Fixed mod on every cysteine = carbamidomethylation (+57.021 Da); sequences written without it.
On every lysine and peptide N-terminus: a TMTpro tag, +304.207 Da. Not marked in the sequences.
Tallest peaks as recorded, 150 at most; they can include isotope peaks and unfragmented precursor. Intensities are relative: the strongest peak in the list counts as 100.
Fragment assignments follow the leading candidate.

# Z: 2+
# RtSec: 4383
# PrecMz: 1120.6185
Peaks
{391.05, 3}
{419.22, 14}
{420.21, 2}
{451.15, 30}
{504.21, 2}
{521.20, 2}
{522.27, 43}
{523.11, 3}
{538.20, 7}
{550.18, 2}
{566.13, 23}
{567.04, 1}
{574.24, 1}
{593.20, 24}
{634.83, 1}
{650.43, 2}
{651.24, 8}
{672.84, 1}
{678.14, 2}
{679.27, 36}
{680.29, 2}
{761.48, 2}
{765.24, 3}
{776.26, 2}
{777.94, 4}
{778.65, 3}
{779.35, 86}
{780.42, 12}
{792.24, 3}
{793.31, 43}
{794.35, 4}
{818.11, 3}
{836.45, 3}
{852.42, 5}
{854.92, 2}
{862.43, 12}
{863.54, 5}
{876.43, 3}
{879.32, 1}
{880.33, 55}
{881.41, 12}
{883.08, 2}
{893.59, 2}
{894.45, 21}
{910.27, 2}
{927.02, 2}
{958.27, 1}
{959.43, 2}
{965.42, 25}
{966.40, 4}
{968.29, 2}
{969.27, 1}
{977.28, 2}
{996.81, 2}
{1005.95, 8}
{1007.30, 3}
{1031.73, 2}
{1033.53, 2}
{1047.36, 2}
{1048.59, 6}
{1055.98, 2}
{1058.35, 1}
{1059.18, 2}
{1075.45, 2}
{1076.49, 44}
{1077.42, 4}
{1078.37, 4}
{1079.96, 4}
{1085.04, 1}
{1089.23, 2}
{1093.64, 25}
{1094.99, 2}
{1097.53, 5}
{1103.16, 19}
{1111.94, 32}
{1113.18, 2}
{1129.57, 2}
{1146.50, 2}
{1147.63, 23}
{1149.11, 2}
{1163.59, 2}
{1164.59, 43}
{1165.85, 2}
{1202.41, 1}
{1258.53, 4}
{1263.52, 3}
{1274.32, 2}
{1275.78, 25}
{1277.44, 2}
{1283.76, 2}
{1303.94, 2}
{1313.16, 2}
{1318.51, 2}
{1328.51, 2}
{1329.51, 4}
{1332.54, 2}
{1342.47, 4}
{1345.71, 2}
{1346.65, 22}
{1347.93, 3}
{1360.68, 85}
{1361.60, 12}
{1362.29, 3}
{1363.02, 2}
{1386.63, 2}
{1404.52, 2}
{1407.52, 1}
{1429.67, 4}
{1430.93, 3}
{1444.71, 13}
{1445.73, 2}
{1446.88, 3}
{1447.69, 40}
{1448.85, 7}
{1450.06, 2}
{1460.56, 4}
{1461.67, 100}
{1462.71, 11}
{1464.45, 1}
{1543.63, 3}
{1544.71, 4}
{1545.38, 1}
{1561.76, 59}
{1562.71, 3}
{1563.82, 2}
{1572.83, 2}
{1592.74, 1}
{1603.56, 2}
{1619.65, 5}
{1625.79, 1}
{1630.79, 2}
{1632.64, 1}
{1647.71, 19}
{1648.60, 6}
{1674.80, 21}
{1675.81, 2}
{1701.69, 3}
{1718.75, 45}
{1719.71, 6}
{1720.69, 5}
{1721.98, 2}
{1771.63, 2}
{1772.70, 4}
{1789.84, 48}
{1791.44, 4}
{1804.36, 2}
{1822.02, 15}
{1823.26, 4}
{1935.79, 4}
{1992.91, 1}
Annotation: 451.15 y1 +K | 522.27 y2 +A | 593.20 y3 +A | 779.35 y4 +W | 894.45 y5 +D | 965.42 y6 +A | 1093.64 y7 +Q | 1164.59 y8 +A | 1263.52 y9 +V | 1360.68 y10 +P | 1447.69 y11 +S | 1561.76 y12 +N | 1674.80 y13 +I | 1822.02 y14 +F | 419.22 b1 +N | 566.13 b2 +F | 679.27 b3 +I | 793.31 b4 +N | 880.33 b5 +S | 1076.49 b7 +PV | 1147.63 b8 +A | 1275.78 b9 +Q | 1346.65 b10 +A | 1461.67 b11 +D | 1647.71 b12 +W | 1718.75 b13 +A | 1789.84 b14 +A | 876.43 y5-H2O | 1075.45 y7-H2O | 1429.67 y11-H2O | 1543.63 y12-H2O | 1544.71 y12-NH3 | 862.43 b5-H2O | 1258.53 b9-NH3 | 1444.71 b11-NH3 | 1630.79 b12-NH3 | 1701.69 b13-NH3 | 1772.70 b14-NH3 | 538.20 a2 | 651.24 a3 | 852.42 a5 | 1048.59 a7 | 1111.94 precursor-H2O^2 | 420.21 b1 isotope | 523.11 y2 isotope | 567.04 b2 isotope | 680.29 b3 isotope | 780.42 y4 isotope | 794.35 b4 isotope | 863.54 b5-H2O isotope | 881.41 b5 isotope | 966.40 y6 isotope | 1077.42 b7 isotope | 1361.60 y10 isotope | 1445.73 b11-NH3 isotope | 1448.85 y11 isotope | 1462.71 b11 isotope | 1562.71 y12 isotope | 1648.60 b12 isotope | 1675.81 y13 isotope | 1719.71 b13 isotope
Peptide: NFINSPVAQADWAAK
P(correct): 0.99
PTMs: only the fixed ones | Molecular formula: C90[13C]14H160N22[15N]4O28 | Theoretical neutral mass: 2239.2246 Da | Precursor error: -1.0 ppm | Bonds covered: 14 of 14 | Protein: Myosin-11 (MYH11, P35749) | Position in protein: 19-33 | Organism: Homo sapiens | Measured neutral mass: 2239.222 Da | Order not fixed by the main ion series: none

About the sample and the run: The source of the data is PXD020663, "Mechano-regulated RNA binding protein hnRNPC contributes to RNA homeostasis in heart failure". Organism of origin: Homo sapiens. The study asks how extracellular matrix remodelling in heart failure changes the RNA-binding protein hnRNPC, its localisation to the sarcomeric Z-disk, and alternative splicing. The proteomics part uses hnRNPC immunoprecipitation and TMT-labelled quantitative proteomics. The proteins had been digested by trypsin. MS2 spectra: CID, acquired on Orbitrap Fusion Lumos. Fragment tolerance: 0.5 m/z.